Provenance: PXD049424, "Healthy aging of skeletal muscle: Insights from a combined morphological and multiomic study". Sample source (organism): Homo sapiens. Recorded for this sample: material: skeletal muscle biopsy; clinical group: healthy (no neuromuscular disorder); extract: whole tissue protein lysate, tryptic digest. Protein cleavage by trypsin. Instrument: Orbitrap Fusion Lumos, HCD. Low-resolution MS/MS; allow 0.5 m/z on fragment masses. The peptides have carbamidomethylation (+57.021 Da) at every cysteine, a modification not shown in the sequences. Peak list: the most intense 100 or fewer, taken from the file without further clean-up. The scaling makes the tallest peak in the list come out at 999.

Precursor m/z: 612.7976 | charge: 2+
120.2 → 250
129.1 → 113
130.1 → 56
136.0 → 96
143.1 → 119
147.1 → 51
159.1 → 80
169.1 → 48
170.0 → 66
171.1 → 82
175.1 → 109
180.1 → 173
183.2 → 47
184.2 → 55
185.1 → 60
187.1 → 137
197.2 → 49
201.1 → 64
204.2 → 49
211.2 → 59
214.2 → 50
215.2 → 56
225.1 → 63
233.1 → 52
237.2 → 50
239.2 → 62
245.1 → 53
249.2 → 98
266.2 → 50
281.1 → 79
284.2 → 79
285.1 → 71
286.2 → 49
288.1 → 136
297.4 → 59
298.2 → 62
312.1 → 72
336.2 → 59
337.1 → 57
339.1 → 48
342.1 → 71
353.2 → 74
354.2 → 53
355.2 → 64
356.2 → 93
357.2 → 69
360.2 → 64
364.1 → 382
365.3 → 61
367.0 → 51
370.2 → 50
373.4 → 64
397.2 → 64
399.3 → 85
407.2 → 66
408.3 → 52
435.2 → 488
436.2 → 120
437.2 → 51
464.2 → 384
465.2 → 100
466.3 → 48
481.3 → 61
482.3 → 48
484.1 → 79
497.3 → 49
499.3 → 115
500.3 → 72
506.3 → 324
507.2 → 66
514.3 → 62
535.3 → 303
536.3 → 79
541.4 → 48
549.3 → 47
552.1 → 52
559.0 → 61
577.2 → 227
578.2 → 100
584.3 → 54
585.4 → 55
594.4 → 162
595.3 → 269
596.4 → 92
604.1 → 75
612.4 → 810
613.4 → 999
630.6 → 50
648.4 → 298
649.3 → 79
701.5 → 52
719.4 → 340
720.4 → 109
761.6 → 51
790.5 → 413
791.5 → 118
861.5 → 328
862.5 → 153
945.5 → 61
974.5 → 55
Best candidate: [Formyl]-FGMAAALAGTMR (90%)
Modifications: formylation on the N-terminus; Calculated monoisotopic mass: 1223.5791 Da; Error: +1.3 ppm; Bond coverage: 8 of 11; Protein match: Very long-chain specific acyl-CoA dehydrogenase, mitochondrial (ACADVL, P49748); Neutral mass: 1223.581 Da
Peaks accounted for:
- y1, 175.1
- y4, 464.2
- y5, 535.3
- y6, 648.4
- y7, 719.4
- y8, 790.5
- y9, 861.5
- b2, 233.1
- b3, 364.1
- b4, 435.2
- b5, 506.3
- b6, 577.2
- y2-H2O, 288.1
- y10-H2O, 974.5
- b2-H2O, 215.2
- a3, 336.2
- precursor-H2O^2, 604.1
- imm(F), 120.2
- b3 iso1, 365.3
- b4 iso1, 436.2
- y4 iso1, 465.2
- b5 iso1, 507.2
- y5 iso1, 536.3
- b6 iso1, 578.2
- y6 iso1, 649.3
- y7 iso1, 720.4
- y8 iso1, 791.5
- y9 iso1, 862.5